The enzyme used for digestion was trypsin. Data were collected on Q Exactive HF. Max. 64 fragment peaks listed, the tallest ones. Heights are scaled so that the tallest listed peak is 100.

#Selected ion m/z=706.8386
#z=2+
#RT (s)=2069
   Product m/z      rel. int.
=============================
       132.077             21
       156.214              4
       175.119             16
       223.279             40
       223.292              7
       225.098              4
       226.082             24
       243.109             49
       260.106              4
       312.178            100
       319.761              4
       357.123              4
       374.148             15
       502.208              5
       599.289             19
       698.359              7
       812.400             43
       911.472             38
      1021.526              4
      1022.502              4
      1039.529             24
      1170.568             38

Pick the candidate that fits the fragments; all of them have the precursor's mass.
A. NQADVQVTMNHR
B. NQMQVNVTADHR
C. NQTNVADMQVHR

B. Count the b and y ions that match: 4 for A, 11 for B and 4 for C.

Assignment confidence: near certain, 99%
Ion assignments: y1 at 175.119, b2-H2O at 225.098, b2-NH3 at 226.082, b2 at 243.109, int. QM at 260.106, y2 at 312.178, b3-NH3 at 357.123, b3 at 374.148, b4 at 502.208, y5 at 599.289, y6 at 698.359, y7 at 812.400, y8 at 911.472, y9-H2O at 1021.526, y9-NH3 at 1022.502, y9 at 1039.529, y10 at 1170.568